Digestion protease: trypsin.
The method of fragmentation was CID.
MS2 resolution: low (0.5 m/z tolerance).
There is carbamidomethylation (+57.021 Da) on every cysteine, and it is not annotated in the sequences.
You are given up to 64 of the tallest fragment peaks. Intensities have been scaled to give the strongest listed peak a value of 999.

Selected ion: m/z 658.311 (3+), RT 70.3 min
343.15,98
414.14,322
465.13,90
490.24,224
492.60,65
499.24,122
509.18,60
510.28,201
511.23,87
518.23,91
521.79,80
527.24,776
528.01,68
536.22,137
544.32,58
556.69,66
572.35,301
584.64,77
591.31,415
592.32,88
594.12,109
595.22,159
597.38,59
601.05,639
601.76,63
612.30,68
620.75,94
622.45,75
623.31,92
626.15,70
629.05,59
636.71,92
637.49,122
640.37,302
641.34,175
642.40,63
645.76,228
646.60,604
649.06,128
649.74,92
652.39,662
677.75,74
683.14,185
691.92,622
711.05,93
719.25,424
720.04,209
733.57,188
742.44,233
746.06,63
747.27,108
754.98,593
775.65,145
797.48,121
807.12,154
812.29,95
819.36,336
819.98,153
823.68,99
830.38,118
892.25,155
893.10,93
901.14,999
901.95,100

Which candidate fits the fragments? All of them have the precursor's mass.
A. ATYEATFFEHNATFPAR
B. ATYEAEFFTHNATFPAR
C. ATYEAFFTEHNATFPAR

C. Matching the b and y ions to the spectrum gives 14 for A, 12 for B and 16 for C.

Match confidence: near certain, 99%
Interpreted peaks:
343.15  y3
465.13  b4
490.24  y4
518.23  b5-H2O
536.22  b5
572.35  y10^2+
591.31  y5
592.32  y5 13C
601.05  y15^3+
645.76  y11^2+
652.39  precursor-H2O^3+
691.92  b12^2+
719.25  y12^2+
742.44  b13^2+
754.98  y13^2+
812.29  b7-H2O
819.36  y14^2+
830.38  b7
901.14  y15^2+